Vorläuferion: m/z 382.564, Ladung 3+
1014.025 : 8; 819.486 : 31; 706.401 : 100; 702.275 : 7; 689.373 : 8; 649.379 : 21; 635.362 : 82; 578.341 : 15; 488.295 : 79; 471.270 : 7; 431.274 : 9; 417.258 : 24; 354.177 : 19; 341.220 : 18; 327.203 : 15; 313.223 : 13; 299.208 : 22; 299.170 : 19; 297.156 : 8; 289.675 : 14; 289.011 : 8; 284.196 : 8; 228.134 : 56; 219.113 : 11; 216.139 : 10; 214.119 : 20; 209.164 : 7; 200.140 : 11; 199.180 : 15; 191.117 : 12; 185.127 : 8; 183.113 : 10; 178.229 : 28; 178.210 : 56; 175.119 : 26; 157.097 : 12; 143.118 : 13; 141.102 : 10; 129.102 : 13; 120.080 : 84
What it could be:
1. VGGLLAFAK(gg)R (prob. 99%)
PTMs: a diglycine remnant of ubiquitin on K9
Calculated mass: 1144.6717 Da
Share of listed intensity explained: 68%
Bond coverage: 8 of 9
From protein: DNA polymerase delta catalytic subunit (POLD1, P28340)
Position in protein: 999-1008
Protein's organism: Homo sapiens
Measured neutral mass: 1144.670 Da
Order not shown by the fragments: V1-G2
Ion assignments:
175.119	y1
417.258	y2
488.295	y3
635.362	y4
706.401	y5
819.486	y6
157.097	b2
214.119	b3
327.203	b4
471.270	y3-NH3
689.373	y5-NH3
129.102	a2
299.208	a4
185.127	int(LA)
191.117	int(AF-CO)
219.113	int(AF)
228.134	int(GGL)
284.196	int(GLL)
341.220	int(GGLL)
120.080	immonium F

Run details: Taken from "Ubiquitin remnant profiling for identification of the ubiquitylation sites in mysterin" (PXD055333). The biological source of the sample is Homo sapiens. Experimental condition: strain: HEK293T; material: cells; extract: K-ε-GG ubiquitin remnant peptide enrichment. Enzyme used for proteolysis: trypsin. Tandem mass spectra were obtained on Orbitrap Fusion Lumos by means of HCD fragmentation.